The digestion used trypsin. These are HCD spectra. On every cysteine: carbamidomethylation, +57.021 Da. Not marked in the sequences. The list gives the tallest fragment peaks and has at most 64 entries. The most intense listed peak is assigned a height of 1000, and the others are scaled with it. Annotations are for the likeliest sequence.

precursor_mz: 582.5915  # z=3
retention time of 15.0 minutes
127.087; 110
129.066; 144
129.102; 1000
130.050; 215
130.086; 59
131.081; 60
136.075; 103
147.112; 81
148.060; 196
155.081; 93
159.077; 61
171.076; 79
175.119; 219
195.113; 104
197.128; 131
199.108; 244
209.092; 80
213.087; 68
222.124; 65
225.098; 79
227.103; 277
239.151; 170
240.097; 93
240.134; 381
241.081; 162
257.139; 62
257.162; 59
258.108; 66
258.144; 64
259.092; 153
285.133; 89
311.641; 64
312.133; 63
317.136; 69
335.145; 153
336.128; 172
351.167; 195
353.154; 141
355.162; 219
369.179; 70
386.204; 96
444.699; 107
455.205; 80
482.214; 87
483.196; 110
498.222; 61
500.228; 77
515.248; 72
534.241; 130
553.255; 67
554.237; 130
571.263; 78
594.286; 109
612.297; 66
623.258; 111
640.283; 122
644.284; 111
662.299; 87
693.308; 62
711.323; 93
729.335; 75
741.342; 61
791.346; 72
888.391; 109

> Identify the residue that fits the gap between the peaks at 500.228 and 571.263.
Between the peaks lies a gap of 71.035, matching alanine (A), for which the residue mass is 71.037.

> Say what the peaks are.
130.050: y(1)-H2O
148.060: y(1)
259.092: y(2)-H2O
335.145: b(3)-H2O
336.128: b(3)-NH3
353.154: b(3)
355.162: int PEQ
386.204: int EQK
444.699: y(7) 2+
482.214: b(4)-H2O
483.196: b(4)-NH3
500.228: b(4)
515.248: int EQKE
534.241: y(4)
553.255: b(5)-H2O
554.237: b(5)-NH3
571.263: b(5)
612.297: int PEQKE
640.283: b(6)-H2O
644.284: y(5)-H2O
662.299: y(5)
711.323: b(7)-H2O
729.335: b(7)
741.342: int PEQKEE
791.346: y(6)
888.391: y(7)

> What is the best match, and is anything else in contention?
QSHFASAEPEQKEEE (confidence 99%)

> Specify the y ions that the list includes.
y1, y4, y5, y6 and y7.

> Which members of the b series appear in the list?
b3, b4, b5 and b7.

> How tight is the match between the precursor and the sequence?
Against the calculated m/z of 582.5920, the error is -0.8 ppm.

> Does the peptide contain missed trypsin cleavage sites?
missed=1; after K12.